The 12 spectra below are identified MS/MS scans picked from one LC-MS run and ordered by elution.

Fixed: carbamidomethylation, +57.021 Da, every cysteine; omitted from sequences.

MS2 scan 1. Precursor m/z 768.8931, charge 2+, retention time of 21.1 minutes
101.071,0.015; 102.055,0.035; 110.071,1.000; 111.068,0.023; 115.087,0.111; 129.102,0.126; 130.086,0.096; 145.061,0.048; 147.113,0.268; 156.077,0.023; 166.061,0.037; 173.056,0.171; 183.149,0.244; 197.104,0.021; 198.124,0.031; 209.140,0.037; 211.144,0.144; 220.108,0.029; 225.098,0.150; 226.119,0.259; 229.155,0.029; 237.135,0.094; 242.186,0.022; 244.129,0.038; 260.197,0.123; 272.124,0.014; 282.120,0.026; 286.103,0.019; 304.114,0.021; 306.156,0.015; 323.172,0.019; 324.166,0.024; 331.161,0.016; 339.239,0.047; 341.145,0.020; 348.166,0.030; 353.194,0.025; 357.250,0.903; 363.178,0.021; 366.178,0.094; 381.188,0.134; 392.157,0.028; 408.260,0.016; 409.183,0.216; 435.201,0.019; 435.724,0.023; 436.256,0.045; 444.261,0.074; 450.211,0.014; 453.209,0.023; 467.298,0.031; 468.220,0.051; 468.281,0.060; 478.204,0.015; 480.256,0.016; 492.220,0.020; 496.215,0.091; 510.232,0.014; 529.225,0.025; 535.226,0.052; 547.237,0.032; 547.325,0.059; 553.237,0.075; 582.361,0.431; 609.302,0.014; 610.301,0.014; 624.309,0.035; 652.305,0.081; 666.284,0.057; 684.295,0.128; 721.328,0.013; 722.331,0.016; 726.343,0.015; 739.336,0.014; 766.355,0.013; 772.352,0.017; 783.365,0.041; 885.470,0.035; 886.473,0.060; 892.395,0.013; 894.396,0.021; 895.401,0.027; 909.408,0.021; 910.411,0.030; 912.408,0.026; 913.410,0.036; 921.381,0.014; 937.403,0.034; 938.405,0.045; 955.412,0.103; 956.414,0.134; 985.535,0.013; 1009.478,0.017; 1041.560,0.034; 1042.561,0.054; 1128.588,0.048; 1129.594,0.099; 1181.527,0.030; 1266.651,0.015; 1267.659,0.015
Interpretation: [Carbamyl]-EVHSGVSTDPQPLK
Reliability: almost certain
Precursor error: +8.9 ppm; Precursor neutral mass: 1535.772 Da
Interpreted peaks:
110.07: immonium H
357.25: y3
582.36: y5
147.11: y1
226.12: int. PQ
183.15: int. PL-28
409.18: b3
173.06: b1
225.10: int. HS
211.14: int. PL
381.19: a3
129.10: y1-18
260.20: y2
955.41: b9
130.09: y1-17
237.14: int. VH
496.22: b4
652.31: b6
553.24: b5
468.28: y4-17
535.23: b5-18
468.22: a4
145.06: a1
1128.59: y11
339.24: y3-18
436.26: int. PQPL
244.13: a2
209.14: int. VH-28
624.31: a6
885.47: y8
102.06: immonium E
1041.56: y10
937.40: b9-18
467.30: y4-18
198.12: int. PQ-28
282.12: int. HSG
324.17: int. VHS
242.19: y2-18
304.11: int. STD
197.10: int. HS-28
341.15: int. DPQ
286.10: int. STD-18
323.17: int. PQP
331.16: int. SGVS
306.16: int. VHS-18
101.07: immonium Q
478.20: b9(2+)
272.12: b2
739.34: b7
721.33: b7-18

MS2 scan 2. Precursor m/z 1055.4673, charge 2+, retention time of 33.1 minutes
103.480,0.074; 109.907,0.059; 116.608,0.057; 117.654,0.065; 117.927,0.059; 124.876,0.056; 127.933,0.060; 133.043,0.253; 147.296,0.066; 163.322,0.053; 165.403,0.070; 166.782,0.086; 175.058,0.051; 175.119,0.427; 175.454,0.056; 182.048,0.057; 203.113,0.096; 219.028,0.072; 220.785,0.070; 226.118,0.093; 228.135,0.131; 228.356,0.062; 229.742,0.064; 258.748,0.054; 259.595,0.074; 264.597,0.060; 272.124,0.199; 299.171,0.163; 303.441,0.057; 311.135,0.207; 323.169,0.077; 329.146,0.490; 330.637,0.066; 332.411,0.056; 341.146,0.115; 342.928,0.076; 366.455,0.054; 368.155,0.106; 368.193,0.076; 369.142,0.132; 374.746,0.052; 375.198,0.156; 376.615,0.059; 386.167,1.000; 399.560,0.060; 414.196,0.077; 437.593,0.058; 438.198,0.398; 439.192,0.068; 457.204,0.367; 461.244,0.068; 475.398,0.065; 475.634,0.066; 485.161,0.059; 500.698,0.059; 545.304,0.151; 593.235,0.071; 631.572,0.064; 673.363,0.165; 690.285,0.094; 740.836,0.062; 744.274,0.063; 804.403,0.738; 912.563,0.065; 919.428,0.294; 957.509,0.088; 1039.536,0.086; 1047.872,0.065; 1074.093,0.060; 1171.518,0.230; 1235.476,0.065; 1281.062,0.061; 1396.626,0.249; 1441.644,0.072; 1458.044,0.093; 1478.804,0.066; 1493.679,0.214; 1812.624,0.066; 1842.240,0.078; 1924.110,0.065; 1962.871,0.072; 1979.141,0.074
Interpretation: [Carbamyl]-DLGGACPPQDHDMQGLAER
Reliability: almost certain
Precursor error: +9.3 ppm; Precursor neutral mass: 2108.920 Da
Interpreted peaks:
386.17: b4
804.40: y7
329.15: b3
175.12: y1
438.20: int. PPQD
457.20: b5
919.43: y8
133.04: immonium C(cam)
1396.63: y12
1171.52: y10
1493.68: y13
311.14: b3-18
272.12: b2
673.36: y6
299.17: int. QGL
375.20: y3
545.30: y5
228.14: int. LGG
341.15: int. PQD
368.16: b4-18
690.29: int. PPQDHD
226.12: int. PQ
323.17: int. PPQ
593.24: int. PQDHD
439.19: b5-18

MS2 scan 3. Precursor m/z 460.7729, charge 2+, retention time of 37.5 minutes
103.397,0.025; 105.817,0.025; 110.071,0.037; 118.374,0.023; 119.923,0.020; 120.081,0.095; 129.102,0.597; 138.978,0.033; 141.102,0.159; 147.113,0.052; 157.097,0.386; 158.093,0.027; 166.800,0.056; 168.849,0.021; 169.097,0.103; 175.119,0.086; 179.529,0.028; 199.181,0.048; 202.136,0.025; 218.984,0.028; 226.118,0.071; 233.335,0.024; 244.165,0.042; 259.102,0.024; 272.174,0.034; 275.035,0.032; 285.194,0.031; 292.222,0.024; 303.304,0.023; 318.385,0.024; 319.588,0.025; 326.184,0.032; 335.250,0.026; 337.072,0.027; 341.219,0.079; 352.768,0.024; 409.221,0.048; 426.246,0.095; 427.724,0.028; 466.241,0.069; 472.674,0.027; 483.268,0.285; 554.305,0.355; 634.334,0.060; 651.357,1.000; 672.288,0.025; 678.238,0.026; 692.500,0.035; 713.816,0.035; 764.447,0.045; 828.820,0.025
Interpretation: [Carbamyl]-LLPAGPGPR
Reliability: almost certain
Precursor error: +7.9 ppm; Precursor neutral mass: 919.531 Da
Interpreted peaks:
651.36: y7
129.10: a1
157.10: b1
554.31: y6
483.27: y5
141.10: int. PA-28
169.10: int. PA
426.25: y4
175.12: y1
226.12: int. PAG
466.24: y5-17
634.33: y7-17
409.22: y4-17
764.45: y8
272.17: y2
326.18: y7(2+)
158.09: y1-17

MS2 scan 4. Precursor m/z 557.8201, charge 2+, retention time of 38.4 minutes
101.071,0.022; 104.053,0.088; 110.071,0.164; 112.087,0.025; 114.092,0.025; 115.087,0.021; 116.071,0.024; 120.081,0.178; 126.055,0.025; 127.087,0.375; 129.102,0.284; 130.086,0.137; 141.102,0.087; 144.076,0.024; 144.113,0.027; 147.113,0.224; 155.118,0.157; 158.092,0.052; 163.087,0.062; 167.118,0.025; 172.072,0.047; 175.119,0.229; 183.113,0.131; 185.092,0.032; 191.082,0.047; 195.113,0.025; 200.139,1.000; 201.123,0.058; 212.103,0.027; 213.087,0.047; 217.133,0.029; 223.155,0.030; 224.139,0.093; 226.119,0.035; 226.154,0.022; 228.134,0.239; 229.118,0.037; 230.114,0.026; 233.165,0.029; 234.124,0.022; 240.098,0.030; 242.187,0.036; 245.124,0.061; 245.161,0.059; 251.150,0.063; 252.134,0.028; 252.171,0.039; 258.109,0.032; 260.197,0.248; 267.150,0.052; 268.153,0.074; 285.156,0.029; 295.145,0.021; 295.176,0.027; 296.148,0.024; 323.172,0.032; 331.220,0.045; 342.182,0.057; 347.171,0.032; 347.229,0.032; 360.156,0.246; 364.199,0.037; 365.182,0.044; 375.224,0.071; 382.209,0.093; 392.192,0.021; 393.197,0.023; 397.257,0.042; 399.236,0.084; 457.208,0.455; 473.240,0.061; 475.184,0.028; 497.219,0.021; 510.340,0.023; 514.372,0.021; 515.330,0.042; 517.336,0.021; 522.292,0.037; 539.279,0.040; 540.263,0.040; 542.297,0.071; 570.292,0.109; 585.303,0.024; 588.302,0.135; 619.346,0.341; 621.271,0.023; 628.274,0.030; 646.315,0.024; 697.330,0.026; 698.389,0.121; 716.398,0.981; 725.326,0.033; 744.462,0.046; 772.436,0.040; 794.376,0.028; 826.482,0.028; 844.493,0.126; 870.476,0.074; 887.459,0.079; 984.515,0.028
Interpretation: [Carbamyl]-NIKPPFDLK
Reliability: almost certain
Precursor error: +6.6 ppm; Precursor neutral mass: 1113.626 Da
Interpreted peaks:
716.40: y6
457.21: int. PPFD
619.35: y5
129.10: y1-18
260.20: y2
360.16: int. PFD
147.11: y1
120.08: immonium F
130.09: y1-17
844.49: y7
698.39: y6-18
570.29: int. PPFDL
382.21: b3-17
399.24: b3
375.22: y3
473.24: int. PFDL
342.18: int. PPF
522.29: y4
242.19: y2-18
826.48: y7-18

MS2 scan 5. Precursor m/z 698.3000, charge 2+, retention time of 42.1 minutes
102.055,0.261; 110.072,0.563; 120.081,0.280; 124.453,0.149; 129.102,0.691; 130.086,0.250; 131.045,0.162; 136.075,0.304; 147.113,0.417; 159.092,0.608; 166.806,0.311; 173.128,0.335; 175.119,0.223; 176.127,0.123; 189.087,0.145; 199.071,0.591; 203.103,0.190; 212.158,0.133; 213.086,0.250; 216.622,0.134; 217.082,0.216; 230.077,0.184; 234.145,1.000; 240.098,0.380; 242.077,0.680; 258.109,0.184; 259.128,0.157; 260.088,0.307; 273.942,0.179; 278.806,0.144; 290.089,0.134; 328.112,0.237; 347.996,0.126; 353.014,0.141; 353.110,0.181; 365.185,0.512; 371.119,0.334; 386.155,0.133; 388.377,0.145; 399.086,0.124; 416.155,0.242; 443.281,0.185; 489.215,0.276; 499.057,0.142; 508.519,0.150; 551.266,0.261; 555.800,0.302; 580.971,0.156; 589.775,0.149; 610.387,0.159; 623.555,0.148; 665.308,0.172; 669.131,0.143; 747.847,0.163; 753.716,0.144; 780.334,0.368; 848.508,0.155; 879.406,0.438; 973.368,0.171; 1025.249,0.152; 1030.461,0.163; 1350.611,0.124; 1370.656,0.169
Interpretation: [Carbamyl]-DTEQVDNWMSK
Reliability: almost certain
Precursor error: +5.9 ppm; Precursor neutral mass: 1394.585 Da
Interpreted peaks:
234.15: y2
129.10: y1-18
242.08: b2-18
159.09: immonium W
365.19: y3
879.41: y7
147.11: y1
780.33: y6
371.12: b3-18
260.09: b2
551.27: y4
102.06: immonium E
130.09: y1-17
416.16: int. DNW
665.31: y5
131.05: a1

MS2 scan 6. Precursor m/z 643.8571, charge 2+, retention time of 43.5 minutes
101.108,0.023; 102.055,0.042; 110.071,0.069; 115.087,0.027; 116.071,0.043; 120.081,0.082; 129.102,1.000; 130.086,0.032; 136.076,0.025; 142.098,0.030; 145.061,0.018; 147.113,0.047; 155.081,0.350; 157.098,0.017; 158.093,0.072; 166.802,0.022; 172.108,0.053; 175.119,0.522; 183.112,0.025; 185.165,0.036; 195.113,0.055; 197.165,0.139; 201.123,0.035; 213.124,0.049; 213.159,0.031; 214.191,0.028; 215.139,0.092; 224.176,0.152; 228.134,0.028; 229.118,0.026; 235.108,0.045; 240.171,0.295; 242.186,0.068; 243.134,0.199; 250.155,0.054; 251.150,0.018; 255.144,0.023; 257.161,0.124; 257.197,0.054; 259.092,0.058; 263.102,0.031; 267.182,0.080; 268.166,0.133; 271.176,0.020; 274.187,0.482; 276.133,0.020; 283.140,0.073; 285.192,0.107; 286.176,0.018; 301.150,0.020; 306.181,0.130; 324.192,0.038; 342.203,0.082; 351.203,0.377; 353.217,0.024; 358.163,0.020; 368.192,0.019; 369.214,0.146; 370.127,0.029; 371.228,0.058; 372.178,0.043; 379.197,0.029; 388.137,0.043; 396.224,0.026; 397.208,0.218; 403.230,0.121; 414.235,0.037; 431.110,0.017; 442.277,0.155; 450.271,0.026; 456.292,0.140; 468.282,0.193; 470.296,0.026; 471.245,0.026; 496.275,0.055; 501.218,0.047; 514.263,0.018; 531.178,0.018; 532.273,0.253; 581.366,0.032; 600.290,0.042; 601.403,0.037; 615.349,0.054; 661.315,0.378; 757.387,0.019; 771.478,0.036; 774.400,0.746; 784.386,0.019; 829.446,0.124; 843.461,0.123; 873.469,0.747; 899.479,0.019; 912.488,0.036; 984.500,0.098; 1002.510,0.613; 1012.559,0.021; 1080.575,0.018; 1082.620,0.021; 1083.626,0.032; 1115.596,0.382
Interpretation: [Carbamyl]-KLEVLEEEVR
Reliability: almost certain
Precursor error: +9.2 ppm; Precursor neutral mass: 1285.700 Da
Interpreted peaks:
873.47: y7
774.40: y6
1002.51: y8
175.12: y1
274.19: y2
1115.60: y9
661.32: y5
532.27: y4
397.21: b3-17
243.13: int. LE
369.21: b6-18(2+)
268.17: b2-17
257.16: y2-17
403.23: y3
285.19: b2
984.50: y8-18
215.14: int. LE-28
342.20: int. LEV
267.18: b2-18
158.09: y1-17
259.09: int. EE
496.28: b4-17
257.20: a2
172.11: b1
501.22: int. LEEE
372.18: int. LEE
388.14: int. EEE
102.06: immonium E
324.19: int. LEV-18
414.24: b3
185.17: int. VL-28
201.12: int. EV-28
213.16: int. VL
370.13: int. EEE-18
396.22: b3-18
471.25: int. EVLE
229.12: int. EV
101.11: immonium K
358.16: int. EEV
514.26: y4-18

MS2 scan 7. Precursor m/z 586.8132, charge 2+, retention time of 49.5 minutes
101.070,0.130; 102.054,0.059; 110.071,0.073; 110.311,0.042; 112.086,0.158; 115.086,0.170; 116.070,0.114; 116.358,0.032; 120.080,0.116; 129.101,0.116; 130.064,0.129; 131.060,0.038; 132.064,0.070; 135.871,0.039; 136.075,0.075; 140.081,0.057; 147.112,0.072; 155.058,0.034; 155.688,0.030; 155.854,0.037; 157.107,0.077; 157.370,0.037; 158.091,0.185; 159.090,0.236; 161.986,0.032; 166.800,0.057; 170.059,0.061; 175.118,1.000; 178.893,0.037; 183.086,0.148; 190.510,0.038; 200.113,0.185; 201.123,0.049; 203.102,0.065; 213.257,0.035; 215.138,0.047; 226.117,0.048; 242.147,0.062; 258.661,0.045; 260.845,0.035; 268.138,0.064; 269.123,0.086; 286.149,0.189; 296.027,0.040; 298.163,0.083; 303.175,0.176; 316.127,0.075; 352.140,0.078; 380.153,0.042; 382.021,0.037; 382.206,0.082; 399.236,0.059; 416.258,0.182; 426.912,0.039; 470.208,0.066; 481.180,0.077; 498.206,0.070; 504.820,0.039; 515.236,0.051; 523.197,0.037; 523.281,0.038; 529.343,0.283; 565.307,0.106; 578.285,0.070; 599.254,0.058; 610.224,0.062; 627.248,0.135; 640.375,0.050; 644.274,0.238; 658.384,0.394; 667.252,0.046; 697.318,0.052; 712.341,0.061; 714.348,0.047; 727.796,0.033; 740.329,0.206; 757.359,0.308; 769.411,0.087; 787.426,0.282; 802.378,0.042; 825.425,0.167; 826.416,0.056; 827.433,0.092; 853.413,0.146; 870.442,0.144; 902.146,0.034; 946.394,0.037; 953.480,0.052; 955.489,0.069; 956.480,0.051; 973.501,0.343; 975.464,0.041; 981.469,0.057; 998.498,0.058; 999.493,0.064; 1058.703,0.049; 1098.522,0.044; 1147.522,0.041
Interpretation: [Carbamyl]-RWEELLQR
Reliability: almost certain
Precursor error: +1.7 ppm; Precursor neutral mass: 1171.612 Da
Interpreted peaks:
175.12: y1
658.38: y5
973.50: y7
757.36: b5
529.34: y4
787.43: y6
644.27: b4
159.09: immonium W
740.33: b5-17
286.15: y2-17
158.09: y1-17
200.11: b1
416.26: y3
303.18: y2
112.09: immonium R-17
853.41: b6-17
870.44: b6
627.25: b4-17
101.07: immonium Q
769.41: y6-18
157.11: y1-18
316.13: int. WE
498.21: b3-17
955.49: y7-18
999.49: b7+i
242.15: int. LQ
102.05: immonium E
399.24: y3-17
998.50: b7
981.47: b7-17
956.48: y7-17
515.24: b3
640.38: y5-18

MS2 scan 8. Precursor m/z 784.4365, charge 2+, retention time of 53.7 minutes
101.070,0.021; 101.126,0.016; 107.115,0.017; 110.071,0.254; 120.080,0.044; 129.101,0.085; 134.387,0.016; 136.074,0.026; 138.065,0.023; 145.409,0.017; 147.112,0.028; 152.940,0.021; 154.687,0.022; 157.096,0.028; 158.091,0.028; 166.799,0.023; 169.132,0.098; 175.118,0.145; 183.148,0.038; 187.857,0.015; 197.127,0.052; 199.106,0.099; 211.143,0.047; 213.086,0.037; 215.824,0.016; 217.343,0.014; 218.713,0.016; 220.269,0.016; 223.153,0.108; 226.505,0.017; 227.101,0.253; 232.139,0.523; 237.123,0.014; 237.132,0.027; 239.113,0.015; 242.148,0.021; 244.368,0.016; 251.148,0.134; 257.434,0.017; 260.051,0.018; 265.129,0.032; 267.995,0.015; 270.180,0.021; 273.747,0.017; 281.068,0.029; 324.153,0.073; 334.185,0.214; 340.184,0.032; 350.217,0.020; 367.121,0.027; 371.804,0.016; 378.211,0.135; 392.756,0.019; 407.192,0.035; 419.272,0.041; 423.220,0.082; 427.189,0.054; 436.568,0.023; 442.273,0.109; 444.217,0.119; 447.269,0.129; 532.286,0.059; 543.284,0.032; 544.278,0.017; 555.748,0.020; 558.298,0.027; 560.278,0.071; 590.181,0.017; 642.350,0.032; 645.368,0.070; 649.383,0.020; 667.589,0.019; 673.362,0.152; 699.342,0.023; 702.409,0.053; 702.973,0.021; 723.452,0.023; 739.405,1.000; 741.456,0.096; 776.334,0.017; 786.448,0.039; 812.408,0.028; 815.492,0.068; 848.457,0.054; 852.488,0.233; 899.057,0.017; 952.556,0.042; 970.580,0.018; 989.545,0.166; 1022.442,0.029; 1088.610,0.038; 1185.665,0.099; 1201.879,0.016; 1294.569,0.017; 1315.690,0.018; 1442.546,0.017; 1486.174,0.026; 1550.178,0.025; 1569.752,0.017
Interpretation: [Carbamyl]-IPEPVHLPVVPDGR
Reliability: almost certain
Precursor error: +4.2 ppm; Precursor neutral mass: 1566.858 Da
Interpreted peaks:
739.41: y7
232.14: y2
110.07: immonium H
227.10: int. PE
852.49: y8
334.19: int. PVH
989.55: y9
673.36: int. PEPVHL
175.12: y1
251.15: int. HL
447.27: int. PVHL
444.22: y4
223.15: int. HL-28
1185.67: y11
199.11: int. PE-28
169.13: int. PV-28
129.10: a1
423.22: int. PEPV
324.15: int. PEP
560.28: int. PEPVH
427.19: y4-17
197.13: int. PV
211.14: int. LP
1088.61: y10
183.15: int. LP-28
213.09: int. PD
642.35: y6
543.28: y5
157.10: b1
158.09: y1-17
237.13: int. VH
350.22: int. VHL

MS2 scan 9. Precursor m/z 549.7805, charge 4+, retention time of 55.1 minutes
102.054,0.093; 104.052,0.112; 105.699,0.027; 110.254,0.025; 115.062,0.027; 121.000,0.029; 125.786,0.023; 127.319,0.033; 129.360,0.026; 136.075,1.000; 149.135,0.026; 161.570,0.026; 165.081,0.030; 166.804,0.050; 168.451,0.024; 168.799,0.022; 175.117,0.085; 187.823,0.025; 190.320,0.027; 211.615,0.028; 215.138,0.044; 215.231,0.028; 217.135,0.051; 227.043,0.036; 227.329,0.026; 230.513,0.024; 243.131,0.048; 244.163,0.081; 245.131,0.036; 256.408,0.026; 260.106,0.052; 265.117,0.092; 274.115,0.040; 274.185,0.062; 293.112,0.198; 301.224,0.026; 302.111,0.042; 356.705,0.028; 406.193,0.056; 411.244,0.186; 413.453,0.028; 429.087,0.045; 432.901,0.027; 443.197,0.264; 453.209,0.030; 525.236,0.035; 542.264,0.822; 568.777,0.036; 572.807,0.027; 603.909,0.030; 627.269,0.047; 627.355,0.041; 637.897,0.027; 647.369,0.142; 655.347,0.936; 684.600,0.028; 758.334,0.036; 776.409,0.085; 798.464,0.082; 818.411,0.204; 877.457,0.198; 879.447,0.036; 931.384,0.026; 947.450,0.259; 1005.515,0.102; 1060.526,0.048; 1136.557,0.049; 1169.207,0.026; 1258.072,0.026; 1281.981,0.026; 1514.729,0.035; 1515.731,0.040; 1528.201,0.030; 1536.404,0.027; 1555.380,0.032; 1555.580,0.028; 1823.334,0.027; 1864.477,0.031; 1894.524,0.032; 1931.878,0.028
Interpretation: [Carbamyl]-RQDVLYELMQTEVHHVR
Reliability: almost certain
Precursor error: +1.1 ppm; Precursor neutral mass: 2195.093 Da
Interpreted peaks:
136.08: immonium Y
655.35: b5
542.26: b4
443.20: b3
947.45: b7
818.41: b6
877.46: y7
293.11: int. YE
411.24: y3
647.37: y5
104.05: immonium M
1005.52: y8
102.05: immonium E
265.12: int. YE-28
776.41: y6
175.12: y1
274.19: y2
406.19: int. LYE
260.11: int. MQ
217.14: int. LM-28
1136.56: y9
243.13: int. EL
1060.53: b8
215.14: int. EL-28
627.36: a5
568.78: y9(2+)
245.13: int. LM
525.24: b4-17

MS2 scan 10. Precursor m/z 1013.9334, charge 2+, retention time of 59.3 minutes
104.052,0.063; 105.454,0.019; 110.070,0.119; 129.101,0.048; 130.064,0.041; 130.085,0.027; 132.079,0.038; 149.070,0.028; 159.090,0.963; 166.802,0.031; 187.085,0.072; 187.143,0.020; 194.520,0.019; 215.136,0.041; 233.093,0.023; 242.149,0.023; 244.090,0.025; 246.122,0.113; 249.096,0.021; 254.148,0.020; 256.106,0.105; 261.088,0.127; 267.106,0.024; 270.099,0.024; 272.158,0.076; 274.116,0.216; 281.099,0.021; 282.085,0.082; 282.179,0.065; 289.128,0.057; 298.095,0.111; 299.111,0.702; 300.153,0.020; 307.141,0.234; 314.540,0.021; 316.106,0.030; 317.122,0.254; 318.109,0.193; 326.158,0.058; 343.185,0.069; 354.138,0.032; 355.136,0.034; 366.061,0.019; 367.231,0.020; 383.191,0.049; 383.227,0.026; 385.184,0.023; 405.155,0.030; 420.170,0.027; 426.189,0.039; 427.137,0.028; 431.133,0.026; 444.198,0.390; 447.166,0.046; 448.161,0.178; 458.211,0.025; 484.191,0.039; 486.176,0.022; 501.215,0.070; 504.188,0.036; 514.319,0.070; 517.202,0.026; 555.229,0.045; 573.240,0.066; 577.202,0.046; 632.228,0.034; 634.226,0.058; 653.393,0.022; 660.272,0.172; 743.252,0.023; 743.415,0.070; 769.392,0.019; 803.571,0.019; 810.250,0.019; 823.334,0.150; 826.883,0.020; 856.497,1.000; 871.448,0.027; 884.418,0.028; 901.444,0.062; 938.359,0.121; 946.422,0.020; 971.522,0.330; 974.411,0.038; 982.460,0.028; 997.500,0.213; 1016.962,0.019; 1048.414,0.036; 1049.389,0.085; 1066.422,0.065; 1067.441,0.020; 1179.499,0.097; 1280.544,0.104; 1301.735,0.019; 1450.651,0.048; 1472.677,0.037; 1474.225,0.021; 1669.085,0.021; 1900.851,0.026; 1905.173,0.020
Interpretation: [Carbamyl]-SWMEGLTLQDYSEHCK
Reliability: almost certain
Precursor error: -1.9 ppm; Precursor neutral mass: 2025.852 Da
Interpreted peaks:
159.09: immonium W
299.11: b2-18
444.20: y3
317.12: b2
307.14: y2
318.11: int. MEG
448.16: b3
660.27: y5
823.33: y6
261.09: int. ME
938.36: y7
110.07: immonium H
298.10: int. HC
1280.54: y10
1179.50: y9
1049.39: y8-17
272.16: int. GLT
573.24: y4
1066.42: y8
104.05: immonium M
634.23: b5
289.13: a2
129.10: y1-18
1450.65: y12
447.17: int. WME
577.20: b4
555.23: y4-18
215.14: int. LT
426.19: y3-18
504.19: int. WMEG
1048.41: y8-18
354.14: int. SEH
427.14: int. EHC
130.09: y1-17
420.17: a3
517.20: int. YSEH
244.09: int. QD
267.11: int. EH
270.10: int. HC-28
233.09: int. ME-28
242.15: int. LQ
249.10: int. EH-18
300.15: int. EGL
254.15: int. GLT-18
187.14: int. LT-28

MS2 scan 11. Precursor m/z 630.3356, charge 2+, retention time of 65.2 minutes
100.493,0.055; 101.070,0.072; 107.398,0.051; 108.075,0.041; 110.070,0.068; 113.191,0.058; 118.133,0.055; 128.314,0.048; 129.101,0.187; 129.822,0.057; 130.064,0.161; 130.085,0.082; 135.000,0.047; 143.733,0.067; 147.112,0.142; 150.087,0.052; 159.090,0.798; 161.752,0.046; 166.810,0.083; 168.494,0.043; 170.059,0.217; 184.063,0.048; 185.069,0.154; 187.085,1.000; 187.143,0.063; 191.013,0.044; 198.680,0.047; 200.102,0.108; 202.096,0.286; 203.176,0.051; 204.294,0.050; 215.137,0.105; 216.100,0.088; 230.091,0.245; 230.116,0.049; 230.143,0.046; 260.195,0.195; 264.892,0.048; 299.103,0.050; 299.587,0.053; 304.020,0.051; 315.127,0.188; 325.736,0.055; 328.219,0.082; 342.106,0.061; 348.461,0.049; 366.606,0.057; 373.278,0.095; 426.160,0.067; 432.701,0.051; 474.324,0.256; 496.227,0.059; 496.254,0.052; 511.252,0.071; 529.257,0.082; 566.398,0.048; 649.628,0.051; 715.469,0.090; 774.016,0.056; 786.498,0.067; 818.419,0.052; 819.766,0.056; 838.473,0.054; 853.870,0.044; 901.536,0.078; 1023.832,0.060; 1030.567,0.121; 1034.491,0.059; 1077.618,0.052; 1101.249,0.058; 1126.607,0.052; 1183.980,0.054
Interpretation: [Carbamyl]-WEDAQITLLK
Reliability: almost certain
Precursor error: +0.7 ppm; Precursor neutral mass: 1258.657 Da
Interpreted peaks:
159.09: immonium W
202.10: a1
474.32: y4
230.09: b1
260.20: y2
315.13: int. DAQ
129.10: y1-18
147.11: y1
1030.57: y9
373.28: y3
715.47: y6
130.09: y1-17
328.22: int. ITL
901.54: y8
101.07: immonium Q
786.50: y7

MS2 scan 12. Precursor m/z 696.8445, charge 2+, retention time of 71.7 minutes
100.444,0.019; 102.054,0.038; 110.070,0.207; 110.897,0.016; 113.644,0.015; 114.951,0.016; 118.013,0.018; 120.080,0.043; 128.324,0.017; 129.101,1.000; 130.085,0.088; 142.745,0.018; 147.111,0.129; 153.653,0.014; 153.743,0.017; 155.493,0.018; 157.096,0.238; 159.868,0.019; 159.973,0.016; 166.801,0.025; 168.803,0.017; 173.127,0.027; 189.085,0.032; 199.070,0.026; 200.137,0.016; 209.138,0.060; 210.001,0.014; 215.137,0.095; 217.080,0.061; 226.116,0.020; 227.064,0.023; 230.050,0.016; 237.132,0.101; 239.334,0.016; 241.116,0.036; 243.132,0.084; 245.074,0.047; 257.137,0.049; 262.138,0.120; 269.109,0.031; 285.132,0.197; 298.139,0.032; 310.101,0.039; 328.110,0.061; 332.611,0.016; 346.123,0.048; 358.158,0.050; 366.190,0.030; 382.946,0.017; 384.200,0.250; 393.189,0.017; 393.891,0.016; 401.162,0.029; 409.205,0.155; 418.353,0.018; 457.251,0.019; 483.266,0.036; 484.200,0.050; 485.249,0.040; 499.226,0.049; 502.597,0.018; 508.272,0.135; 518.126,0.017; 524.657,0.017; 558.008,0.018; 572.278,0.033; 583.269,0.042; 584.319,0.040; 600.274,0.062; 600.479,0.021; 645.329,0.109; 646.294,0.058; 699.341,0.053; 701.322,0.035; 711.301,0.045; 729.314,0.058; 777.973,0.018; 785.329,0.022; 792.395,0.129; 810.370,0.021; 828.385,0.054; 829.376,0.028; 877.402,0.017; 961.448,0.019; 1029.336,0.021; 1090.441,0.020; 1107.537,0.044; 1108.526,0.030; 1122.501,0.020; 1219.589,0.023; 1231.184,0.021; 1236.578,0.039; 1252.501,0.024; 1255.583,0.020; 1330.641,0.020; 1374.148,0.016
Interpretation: [Carbamyl]-IEDTVFHVFDK
Reliability: almost certain
Precursor error: +1.7 ppm; Precursor neutral mass: 1391.674 Da
Interpreted peaks:
129.10: a1
384.20: int. VFH
157.10: b1
110.07: immonium H
285.13: int. FH
409.21: y3
508.27: y4
792.40: y6
147.11: y1
262.14: y2
645.33: y5
237.13: int. HV
130.09: y1-17
217.08: int. DT
328.11: int. EDT-18
209.14: int. HV-28
484.20: b4-18
499.23: int. HVFD
257.14: int. FH-28
346.12: int. EDT
245.07: int. ED
1107.54: y9
120.08: immonium F
583.27: b5-18
485.25: int. TVFH
1236.58: y10
102.05: immonium E
483.27: int. VFHV
189.09: int. DT-28
401.16: b3
199.07: int. DT-18
227.06: int. ED-18

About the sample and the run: Taxonomy: Homo sapiens. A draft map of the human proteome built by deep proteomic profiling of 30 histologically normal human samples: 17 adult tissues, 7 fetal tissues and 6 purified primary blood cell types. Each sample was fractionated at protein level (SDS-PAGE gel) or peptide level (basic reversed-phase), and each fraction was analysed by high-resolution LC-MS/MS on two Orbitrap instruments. The digesting enzyme was trypsin. Ions fragmented via HCD.